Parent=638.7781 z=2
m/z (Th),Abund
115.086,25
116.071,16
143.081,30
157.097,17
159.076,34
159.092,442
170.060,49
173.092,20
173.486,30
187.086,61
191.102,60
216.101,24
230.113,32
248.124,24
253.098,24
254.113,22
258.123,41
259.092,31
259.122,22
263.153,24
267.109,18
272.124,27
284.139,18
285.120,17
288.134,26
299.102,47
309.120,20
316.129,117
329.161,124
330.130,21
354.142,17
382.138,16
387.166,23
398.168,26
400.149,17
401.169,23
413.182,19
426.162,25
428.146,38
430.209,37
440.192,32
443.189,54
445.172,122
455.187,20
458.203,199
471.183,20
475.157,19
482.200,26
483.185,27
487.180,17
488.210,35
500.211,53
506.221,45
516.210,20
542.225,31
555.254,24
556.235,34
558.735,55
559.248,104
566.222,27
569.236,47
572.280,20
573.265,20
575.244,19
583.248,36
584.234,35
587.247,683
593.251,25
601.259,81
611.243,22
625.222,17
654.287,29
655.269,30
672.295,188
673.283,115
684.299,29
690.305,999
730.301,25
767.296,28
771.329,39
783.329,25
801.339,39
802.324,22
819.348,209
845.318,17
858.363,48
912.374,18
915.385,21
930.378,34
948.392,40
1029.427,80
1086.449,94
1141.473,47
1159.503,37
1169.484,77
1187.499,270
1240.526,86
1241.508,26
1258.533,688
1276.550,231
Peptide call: AAWEEPSSGNGTA
Probability correct: 99%
Modifications: none | Calculated monoisotopic mass: 1275.5368 Da | Explained intensity: 71% | Cleavages seen: 11 of 12 | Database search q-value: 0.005 | Protein match: Protein RCC2 (RCC2, Q9P258) | Residues whose order the peaks leave open: none
Labelled peaks: 115.086 -> a(2), 143.081 -> b(2), 159.076 -> internal GT, 159.092 -> imm W, 173.092 -> y(2)-H2O, 191.102 -> y(2), 230.113 -> y(3)-H2O, 248.124 -> y(3), 254.113 -> internal PSS-H2O, 258.123 -> internal AW, 259.092 -> internal EE, 272.124 -> internal PSS, 288.134 -> internal WE-CO, 316.129 -> internal WE, 329.161 -> b(3), 387.166 -> internal AWE, 401.169 -> internal EPSS, 430.209 -> a(4), 440.192 -> b(4)-H2O, 443.189 -> internal PSSGN, 445.172 -> internal WEE, 458.203 -> b(4), 488.210 -> y(6)-H2O, 500.211 -> internal PSSGNG, 506.221 -> y(6), 516.210 -> internal AWEE, 542.225 -> internal WEEP, 559.248 -> a(5), 569.236 -> b(5)-H2O, 575.244 -> y(7)-H2O, 587.247 -> b(5), 593.251 -> y(7), 672.295 -> y(8)-H2O, 673.283 -> y(8)-NH3, 684.299 -> b(6), 690.305 -> y(8), 771.329 -> b(7), 801.339 -> y(9)-H2O, 802.324 -> y(9)-NH3, 819.348 -> y(9), 858.363 -> b(8), 915.385 -> b(9), 930.378 -> y(10)-H2O, 948.392 -> y(10), 1029.427 -> b(10), 1086.449 -> b(11), 1159.503 -> a(12), 1169.484 -> b(12)-H2O, 1187.499 -> b(12), 1276.550 -> precursor

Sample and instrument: Sample from Homo sapiens. Experimental condition: run type: fraction series; strain: SK-N-MC expressing HLA-A*02:01; material: cells; health: Ewing sarcoma; treatment: untreated; extract: HLA class I peptides (bb7.2 immunoprecipitation); fraction: 1. The peptides were analyzed without enzymatic digestion. Spectrometer: Orbitrap Fusion.